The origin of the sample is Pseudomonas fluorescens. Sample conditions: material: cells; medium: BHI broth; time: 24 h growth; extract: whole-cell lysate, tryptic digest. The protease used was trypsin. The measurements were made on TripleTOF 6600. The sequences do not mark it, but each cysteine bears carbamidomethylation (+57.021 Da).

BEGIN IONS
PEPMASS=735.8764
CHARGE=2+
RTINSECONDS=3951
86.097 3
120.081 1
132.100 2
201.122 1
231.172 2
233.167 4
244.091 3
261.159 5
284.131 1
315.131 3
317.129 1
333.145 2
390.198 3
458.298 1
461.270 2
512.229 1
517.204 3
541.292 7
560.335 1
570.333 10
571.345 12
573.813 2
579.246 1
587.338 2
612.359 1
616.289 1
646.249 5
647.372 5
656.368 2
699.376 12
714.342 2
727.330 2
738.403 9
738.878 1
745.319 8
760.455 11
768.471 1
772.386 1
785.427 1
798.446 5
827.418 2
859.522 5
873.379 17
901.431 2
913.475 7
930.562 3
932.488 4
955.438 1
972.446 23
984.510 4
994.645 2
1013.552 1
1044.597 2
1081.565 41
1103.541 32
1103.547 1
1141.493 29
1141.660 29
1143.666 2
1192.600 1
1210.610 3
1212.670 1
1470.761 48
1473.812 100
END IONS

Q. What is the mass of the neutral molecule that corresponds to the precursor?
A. M = (m/z − 1.00728) × 2 = 1469.738 Da.

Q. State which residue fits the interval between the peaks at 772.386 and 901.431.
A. Here the gap is 129.045, a match for glutamate (E) with its residue mass of 129.043.

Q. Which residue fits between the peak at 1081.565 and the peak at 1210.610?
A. A gap of 129.045 fits glutamate (E), residue mass 129.043.

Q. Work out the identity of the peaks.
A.
570.333: y5
699.376: y6
798.446: y7
913.475: y8
984.510: y9
1081.565: y10
541.292: y10++
1210.610: y11
261.159: b2
390.198: b3
772.386: b7
901.431: b8
1192.600: y11-H2O
233.167: a2
1470.761: prec
86.097: imm L/I
120.081: imm F

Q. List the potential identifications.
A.
#1 FLEPADVEPAQVR | 90%

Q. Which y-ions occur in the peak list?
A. y5, y6, y7, y8, y9, y10 and y11.

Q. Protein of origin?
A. HTH-type transcriptional regulator MetR (IFU03_03455, A0AAE2PVP3), residues 208 to 220; number of other genes with the same peptide: 10.